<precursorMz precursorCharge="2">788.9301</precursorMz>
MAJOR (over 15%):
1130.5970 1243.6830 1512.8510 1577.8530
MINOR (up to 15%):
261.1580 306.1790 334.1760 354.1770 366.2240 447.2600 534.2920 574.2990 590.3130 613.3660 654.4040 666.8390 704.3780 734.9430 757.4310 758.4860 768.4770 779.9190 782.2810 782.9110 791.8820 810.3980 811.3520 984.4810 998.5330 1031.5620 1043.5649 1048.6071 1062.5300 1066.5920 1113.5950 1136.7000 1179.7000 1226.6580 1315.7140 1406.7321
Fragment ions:
768.4770 y7+
1043.5649 y10+ +GM[Oxidation]A
1130.5970 y11+ +S
1243.6830 y12+ +I
334.1760 b2+ +[Carbamidomethyl]-IY
447.2600 b3+ +I
534.2920 b4+ +S
1062.5300 b9+
1226.6580 y12-NH3+
306.1790 a2+
779.9190 parent-H2O++
Leading candidate: [Carbamidomethyl]-IYISGM[Oxidation]APRPSLAK
How sure: less likely

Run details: The sample derives from Homo sapiens. Protease used: trypsin. Mass spectrometer: maXis.